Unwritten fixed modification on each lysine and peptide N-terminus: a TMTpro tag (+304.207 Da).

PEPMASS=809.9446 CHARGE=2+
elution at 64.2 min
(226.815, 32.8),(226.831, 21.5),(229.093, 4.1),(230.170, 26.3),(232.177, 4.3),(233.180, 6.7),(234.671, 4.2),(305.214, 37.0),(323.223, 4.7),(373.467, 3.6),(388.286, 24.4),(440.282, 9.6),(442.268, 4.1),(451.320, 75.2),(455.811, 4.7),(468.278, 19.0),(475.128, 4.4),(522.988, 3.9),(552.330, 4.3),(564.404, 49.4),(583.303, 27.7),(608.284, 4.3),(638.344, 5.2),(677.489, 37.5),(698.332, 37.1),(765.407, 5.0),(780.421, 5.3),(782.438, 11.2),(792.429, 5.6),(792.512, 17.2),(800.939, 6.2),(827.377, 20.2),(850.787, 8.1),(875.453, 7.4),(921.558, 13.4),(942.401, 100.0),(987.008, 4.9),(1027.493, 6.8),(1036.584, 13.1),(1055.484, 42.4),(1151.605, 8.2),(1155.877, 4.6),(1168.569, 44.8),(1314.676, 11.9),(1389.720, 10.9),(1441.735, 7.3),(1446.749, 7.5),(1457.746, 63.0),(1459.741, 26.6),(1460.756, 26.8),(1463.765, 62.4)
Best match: YDDEDILK
Certainty: very high, 99%
Modified residues: only the fixed ones | Calculated monoisotopic mass: 1617.8747 Da | Precursor mass error: -0.0 ppm | Cleavages seen: 7 of 7 | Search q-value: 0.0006 | Neutral mass: 1617.875 Da | Cleavage: one end was not made by the enzyme | Order taken from the database: none
Identified fragments: 942.401 -> b5, 451.320 -> y1, 564.404 -> y2, 1168.569 -> b7, 1055.484 -> b6, 677.489 -> y3, 698.332 -> b3, 305.214 -> tag ion, 583.303 -> b2, 827.377 -> b4, 468.278 -> b1, 792.512 -> y4, 921.558 -> y5, 1036.584 -> y6, 440.282 -> a1, 1151.605 -> y7, 1027.493 -> a6, 800.939 -> precursor-H2O²⁺, 475.128 -> internal-DDED

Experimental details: The protease here was trypsin. Spectrometer: Orbitrap Fusion Lumos.